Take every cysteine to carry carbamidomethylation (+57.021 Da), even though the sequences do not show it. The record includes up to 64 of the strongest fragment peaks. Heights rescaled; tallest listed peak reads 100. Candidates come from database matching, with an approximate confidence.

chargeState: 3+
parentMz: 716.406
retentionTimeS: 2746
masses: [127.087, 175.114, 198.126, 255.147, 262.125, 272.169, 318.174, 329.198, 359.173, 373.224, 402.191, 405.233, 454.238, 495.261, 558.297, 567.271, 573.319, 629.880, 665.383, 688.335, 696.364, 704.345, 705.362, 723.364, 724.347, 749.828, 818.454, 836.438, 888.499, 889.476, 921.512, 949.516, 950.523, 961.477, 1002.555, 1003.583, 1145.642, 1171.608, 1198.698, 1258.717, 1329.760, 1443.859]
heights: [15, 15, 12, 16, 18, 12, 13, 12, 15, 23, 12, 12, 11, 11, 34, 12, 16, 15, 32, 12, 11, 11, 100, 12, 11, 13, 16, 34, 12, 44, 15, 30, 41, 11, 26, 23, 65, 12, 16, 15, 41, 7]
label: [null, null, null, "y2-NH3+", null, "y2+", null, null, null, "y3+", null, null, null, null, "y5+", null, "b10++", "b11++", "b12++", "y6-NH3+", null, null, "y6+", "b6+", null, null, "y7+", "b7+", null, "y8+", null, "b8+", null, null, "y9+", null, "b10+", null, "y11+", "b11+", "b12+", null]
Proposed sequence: IFNHPNILPVLAIFNATPR
Assignment confidence: confident
Not ruled out: -
Intensity explained: 63%
Bond coverage: 10 of 18
Order taken from the database: I1-N6, P9-V10, N15-A16, P18-R19

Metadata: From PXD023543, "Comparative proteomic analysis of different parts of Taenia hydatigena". The specimen is from Taenia hydatigena. The study compares the proteomes of two parts of the larval cyst (Cysticercus tenuicollis) of the canine tapeworm Taenia hydatigena: the scolex (CS) and the cyst without the scolex (CWS). The cysts were collected from the mesentery of slaughtered sheep and profiled by label-free LC-MS/MS, with selected proteins validated by Western blotting. Cyst parts ground in liquid nitrogen with protease inhibitors, centrifuged, filtered; SDS-PAGE, gel bands in-gel digested; nanoLC-MS/MS on LTQ Orbitrap Velos, DDA top 8, HCD; Mascot search against Taenia solium database, iBAQ label-free quantification. The protein sample was treated with trypsin for digestion.